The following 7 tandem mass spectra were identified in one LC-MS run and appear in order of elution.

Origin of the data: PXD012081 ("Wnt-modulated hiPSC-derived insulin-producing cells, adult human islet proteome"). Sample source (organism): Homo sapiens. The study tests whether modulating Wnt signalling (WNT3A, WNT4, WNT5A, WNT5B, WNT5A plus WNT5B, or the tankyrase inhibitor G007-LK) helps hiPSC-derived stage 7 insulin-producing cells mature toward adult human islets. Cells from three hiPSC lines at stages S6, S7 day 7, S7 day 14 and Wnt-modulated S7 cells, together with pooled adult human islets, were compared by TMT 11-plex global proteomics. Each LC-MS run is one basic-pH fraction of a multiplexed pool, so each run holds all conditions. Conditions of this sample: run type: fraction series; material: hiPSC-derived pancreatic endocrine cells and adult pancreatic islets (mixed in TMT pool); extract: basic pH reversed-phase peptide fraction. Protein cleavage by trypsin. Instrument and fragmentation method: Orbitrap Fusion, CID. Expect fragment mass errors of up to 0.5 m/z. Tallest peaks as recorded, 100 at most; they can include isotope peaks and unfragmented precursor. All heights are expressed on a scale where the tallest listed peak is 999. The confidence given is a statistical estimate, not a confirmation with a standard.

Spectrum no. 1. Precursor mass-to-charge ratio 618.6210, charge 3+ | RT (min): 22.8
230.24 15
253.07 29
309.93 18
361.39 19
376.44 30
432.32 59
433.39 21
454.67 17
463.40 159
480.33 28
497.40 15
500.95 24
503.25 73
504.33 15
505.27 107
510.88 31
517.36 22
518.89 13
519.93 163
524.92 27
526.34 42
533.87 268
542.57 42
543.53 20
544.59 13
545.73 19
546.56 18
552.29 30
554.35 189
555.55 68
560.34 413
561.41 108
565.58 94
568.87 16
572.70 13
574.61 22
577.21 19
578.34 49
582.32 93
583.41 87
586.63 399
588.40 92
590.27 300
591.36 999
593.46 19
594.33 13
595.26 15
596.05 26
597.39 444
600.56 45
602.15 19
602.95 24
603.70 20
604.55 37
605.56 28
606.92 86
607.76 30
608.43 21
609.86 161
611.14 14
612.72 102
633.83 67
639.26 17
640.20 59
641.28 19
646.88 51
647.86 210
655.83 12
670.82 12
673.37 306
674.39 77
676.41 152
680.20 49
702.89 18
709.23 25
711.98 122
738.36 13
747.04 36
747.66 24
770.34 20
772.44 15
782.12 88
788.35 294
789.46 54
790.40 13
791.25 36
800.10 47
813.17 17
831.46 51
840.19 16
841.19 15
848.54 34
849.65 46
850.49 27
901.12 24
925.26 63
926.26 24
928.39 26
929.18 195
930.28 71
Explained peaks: 591.36 b_7++ | 560.34 y_6+ | 673.37 y_7+ | 788.35 y_8+ | 533.87 b_6++ | 647.86 b_8++ | 929.18 b_5+ | 463.40 y_9++ | 676.41 b_9++ | 711.98 b_10++ | 561.41 y_6+ 13C | 612.72 precursor-H2O+++ | 582.32 b_7-H2O++ | 674.39 y_7+ 13C | 503.25 y_5+ | 930.28 b_5+ 13C | 640.20 b_3+ | 432.32 y_4+ | 789.46 y_8+ 13C | 480.33 b_2+ | 433.39 y_4+ 13C | 641.28 b_3+ 13C | 504.33 y_5+ 13C
Possible peptides:
1. [+229.1629]-SYC[+57.0215]C[+57.0215]EHDLGAASVR (confidence 99%)
Taxon: Homo sapiens
Precursor neutral mass: 1852.841 Da

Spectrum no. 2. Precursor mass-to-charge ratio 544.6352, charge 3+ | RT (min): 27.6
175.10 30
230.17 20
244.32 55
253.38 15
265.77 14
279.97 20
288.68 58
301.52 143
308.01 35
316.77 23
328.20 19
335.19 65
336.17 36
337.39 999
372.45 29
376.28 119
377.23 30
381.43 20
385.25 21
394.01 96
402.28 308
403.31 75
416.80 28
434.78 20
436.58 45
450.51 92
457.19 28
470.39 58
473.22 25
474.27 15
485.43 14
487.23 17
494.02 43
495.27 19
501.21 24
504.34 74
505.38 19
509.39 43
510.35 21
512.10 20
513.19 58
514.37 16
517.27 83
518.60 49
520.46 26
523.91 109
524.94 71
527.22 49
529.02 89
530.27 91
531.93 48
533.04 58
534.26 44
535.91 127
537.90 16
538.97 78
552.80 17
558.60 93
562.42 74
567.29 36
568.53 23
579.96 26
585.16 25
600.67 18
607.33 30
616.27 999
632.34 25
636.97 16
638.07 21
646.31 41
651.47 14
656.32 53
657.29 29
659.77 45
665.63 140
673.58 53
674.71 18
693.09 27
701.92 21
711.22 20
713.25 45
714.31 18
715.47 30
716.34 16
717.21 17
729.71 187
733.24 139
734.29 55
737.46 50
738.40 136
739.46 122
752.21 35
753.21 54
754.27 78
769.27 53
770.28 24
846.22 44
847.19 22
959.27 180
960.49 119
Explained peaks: 616.27 b_9++ | 337.39 b_4++ | 402.28 y_3+ | 729.71 b_11++ | 959.27 y_8+ | 665.63 b_10++ | 733.24 y_6+ | 394.01 b_5++ | 558.60 b_8++ | 450.51 b_6++ | 530.27 a_3+ | 529.02 y_9-H2O++ | 517.27 y_4+ | 403.31 y_3+ 13C | 734.29 y_6+ 13C | 646.31 y_5+ | 175.10 y_1+
Possible peptides:
1. [+229.1629]-TRADLISEDVQR (confidence 99%)
Taxon: Homo sapiens
Precursor neutral mass: 1630.884 Da

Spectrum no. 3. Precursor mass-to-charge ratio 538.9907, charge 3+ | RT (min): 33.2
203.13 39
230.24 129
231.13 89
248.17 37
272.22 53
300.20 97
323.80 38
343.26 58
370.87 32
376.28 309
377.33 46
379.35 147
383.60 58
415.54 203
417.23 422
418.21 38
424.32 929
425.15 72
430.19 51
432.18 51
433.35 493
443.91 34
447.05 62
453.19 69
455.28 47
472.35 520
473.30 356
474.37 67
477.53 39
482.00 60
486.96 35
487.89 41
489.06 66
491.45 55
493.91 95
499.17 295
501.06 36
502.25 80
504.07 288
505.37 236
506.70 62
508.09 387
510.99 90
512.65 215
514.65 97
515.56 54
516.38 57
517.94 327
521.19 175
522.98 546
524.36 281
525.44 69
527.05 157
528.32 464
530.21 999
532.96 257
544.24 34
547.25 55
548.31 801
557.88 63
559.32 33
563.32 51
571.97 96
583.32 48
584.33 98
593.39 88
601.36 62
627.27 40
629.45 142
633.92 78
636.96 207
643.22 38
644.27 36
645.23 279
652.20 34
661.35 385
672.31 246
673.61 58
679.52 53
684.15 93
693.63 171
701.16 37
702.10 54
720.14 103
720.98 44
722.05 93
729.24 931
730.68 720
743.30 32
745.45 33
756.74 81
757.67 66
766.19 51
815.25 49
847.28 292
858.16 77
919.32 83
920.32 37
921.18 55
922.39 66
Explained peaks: 729.24 b_5+ | 472.35 y_6++ | 508.09 b_7++ | 376.28 y_1+ | 532.96 precursor-H2O+++ | 672.31 b_4+ | 636.96 y_9++ | 379.35 y_4++ | 584.33 y_3-NH3+ or y_8-H2O++ | 571.97 b_8++ | 593.39 y_8++ | 601.36 y_3+ | 343.26 b_1+ | 430.19 b_2+ | 377.33 y_1+ 13C
Possible peptides:
1. [+229.1629]-LSLEGERQPK[+229.1629] (confidence 99%)
Taxon: Homo sapiens
Precursor neutral mass: 1613.950 Da

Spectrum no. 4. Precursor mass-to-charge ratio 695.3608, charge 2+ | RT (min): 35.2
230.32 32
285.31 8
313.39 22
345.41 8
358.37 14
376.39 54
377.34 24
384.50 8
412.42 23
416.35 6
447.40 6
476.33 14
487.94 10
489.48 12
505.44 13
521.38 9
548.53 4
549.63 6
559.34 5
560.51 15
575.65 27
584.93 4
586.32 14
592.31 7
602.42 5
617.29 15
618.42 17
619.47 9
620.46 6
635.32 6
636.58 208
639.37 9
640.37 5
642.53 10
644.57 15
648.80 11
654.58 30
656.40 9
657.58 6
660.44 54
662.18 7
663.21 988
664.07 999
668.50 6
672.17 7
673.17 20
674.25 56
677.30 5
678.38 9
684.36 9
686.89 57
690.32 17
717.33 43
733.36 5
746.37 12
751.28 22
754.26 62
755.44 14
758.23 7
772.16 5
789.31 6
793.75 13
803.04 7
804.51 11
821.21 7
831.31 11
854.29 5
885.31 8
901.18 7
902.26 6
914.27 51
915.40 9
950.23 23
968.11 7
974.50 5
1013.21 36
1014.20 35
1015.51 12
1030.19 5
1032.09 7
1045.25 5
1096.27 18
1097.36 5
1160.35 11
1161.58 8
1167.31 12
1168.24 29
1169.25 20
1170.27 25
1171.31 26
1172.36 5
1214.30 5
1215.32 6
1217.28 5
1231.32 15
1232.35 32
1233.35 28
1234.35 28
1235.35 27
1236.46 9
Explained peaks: 636.58 y_3+ | 754.26 b_4+ | 914.27 y_5+ | 751.28 y_4+ | 755.44 b_4+ 13C | 915.40 y_5+ 13C
Possible peptides:
1. [+229.1629]-M[+15.9949]VYDMEK[+229.1629] (confidence 90%)
Taxon: Homo sapiens
Precursor neutral mass: 1388.707 Da

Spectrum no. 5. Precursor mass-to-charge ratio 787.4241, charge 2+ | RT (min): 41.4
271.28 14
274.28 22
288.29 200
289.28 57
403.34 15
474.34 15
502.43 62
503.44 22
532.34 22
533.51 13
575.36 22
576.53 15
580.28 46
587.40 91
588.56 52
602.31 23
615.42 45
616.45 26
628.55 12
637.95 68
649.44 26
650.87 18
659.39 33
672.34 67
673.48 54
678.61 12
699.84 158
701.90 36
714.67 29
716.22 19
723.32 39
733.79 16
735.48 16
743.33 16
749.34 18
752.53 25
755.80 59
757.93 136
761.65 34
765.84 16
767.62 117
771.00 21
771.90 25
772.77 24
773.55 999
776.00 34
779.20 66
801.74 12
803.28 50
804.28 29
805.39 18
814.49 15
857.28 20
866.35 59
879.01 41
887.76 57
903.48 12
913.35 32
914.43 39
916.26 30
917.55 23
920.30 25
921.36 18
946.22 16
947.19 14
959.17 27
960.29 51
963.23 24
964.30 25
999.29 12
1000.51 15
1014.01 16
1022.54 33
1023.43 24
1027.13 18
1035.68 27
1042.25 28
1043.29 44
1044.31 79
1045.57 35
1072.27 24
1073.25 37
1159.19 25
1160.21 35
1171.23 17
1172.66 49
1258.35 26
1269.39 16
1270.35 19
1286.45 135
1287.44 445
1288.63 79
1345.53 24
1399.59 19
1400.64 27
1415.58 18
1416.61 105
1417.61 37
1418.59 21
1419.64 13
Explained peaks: 288.29 y_2+ | 1286.45 b_10+ | 767.62 b_6-H2O+ | 587.40 a_4+ | 672.34 b_5+ | 502.43 b_3+ | 615.42 b_4+ | 532.34 y_4+ | 503.44 b_3+ 13C
Possible peptides:
1. [+229.1629]-SGQLGIQEEDLR (confidence 99%)
Taxon: Homo sapiens
Precursor neutral mass: 1572.834 Da

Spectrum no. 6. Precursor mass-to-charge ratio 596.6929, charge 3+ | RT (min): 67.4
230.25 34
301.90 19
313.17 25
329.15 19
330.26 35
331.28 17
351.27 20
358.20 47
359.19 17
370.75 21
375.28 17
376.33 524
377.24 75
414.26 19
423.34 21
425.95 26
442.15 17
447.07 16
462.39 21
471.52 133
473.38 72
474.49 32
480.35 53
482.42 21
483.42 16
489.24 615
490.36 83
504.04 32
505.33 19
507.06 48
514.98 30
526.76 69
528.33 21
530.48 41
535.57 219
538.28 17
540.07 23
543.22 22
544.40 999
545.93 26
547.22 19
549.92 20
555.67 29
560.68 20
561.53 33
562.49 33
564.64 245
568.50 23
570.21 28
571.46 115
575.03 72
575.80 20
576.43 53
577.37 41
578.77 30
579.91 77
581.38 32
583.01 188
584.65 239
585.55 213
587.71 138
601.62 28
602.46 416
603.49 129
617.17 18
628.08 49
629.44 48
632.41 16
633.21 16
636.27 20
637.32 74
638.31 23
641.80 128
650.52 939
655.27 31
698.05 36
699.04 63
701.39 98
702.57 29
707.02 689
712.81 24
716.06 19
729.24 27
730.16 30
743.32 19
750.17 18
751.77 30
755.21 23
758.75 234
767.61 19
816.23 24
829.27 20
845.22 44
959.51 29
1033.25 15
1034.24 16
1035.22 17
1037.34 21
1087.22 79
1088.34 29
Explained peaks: 544.40 b_8++ | 650.52 b_10++ | 707.02 b_11++ | 489.24 y_2+ | 376.33 y_1+ | 602.46 y_3+ | 535.57 b_8-H2O++ | 471.52 b_2+ or b_7-H2O++ | 603.49 y_3+ 13C | 641.80 b_10-H2O++ or b_10-NH3++ | 571.46 y_8-H2O++ | 701.39 y_4+ | 490.36 y_2+ 13C | 377.24 y_1+ 13C | 629.44 b_4+ | 330.26 a_1+ | 959.51 b_7+ | 702.57 y_4+ 13C | 528.33 b_3+
Possible peptides:
1. [+229.1629]-QLGTESNQVLIK[+229.1629] (confidence 99%)
Taxon: Homo sapiens
Precursor neutral mass: 1787.057 Da

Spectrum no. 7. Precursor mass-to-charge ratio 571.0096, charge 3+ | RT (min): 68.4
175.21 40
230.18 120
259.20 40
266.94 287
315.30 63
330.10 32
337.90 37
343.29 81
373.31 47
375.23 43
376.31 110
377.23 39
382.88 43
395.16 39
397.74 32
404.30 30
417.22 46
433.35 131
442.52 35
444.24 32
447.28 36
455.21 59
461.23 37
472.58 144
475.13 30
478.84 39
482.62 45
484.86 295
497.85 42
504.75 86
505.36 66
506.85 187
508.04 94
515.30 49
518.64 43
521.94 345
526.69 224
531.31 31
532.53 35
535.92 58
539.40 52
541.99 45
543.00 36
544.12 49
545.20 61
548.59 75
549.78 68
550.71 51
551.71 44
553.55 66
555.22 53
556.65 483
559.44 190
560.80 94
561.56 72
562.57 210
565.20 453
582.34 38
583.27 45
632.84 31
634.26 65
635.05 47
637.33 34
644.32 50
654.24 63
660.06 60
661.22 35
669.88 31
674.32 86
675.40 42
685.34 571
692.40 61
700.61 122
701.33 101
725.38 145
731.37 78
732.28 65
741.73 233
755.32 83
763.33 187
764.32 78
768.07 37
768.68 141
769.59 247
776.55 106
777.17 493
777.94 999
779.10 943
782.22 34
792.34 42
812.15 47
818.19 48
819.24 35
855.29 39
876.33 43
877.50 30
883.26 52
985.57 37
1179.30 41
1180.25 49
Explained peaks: 685.34 y_10++ | 565.20 precursor-H2O+++ | 266.94 y_2++ | 763.33 b_5+ | 560.80 y_8++ | 674.32 b_4-H2O+ | 343.29 b_1+ | 764.32 b_5+ 13C | 315.30 a_1+ | 692.40 b_4+ | 675.40 b_4-H2O+ 13C | 175.21 y_1+ | 444.24 b_2+
Possible peptides:
1. [+229.1629]-ITFTALSSEK[+229.1629]R (confidence 99%)
Taxon: Homo sapiens
Precursor neutral mass: 1710.007 Da